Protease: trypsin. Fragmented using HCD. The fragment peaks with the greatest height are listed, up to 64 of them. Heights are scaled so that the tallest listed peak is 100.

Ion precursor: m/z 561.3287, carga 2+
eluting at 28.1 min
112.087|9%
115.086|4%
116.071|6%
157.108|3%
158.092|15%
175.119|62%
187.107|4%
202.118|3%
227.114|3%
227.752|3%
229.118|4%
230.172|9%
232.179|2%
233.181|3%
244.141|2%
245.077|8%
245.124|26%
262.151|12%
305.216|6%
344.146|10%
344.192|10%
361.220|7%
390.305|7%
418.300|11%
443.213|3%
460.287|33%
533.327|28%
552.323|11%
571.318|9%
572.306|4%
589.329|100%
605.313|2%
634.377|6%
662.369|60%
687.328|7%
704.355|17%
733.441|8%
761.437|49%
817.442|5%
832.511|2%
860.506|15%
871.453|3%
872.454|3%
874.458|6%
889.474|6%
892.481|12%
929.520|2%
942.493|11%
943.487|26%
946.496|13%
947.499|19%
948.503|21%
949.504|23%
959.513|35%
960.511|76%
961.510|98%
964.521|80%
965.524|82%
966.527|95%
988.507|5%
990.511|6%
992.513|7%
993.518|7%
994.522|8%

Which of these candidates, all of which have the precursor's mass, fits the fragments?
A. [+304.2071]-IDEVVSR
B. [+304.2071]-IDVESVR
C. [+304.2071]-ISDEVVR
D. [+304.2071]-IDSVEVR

A
Series b and y, matched ions: 11 for A, 7 for B, 3 for C and 5 for D.

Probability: 0.99
Matched peaks: y5 at 589.329 | y1 at 175.119 | b3 at 662.369 | b4 at 761.437 | y4 at 460.287 | b2 at 533.327 | y2-NH3 at 245.124 | y6 at 704.355 | y1-NH3 at 158.092 | b5 at 860.506 | y2 at 262.151 | b1 at 418.300 | precursor-H2O^2+ at 552.323 | int DEV at 344.146 | y3-NH3 at 344.192 | imm. R-NH3 at 112.087 | y5-H2O at 571.318 | a4 at 733.441 | int DE at 245.077 | y3 at 361.220 | y6-NH3 at 687.328 | a1 at 390.305 | a3 at 634.377 | whole tag at 305.216 | y5-NH3 at 572.306 | int EV at 229.118 | int VS at 187.107 | int DEVV at 443.213 | y1-H2O at 157.108 | y2-H2O at 244.141 | b6-H2O at 929.520 | a5 at 832.511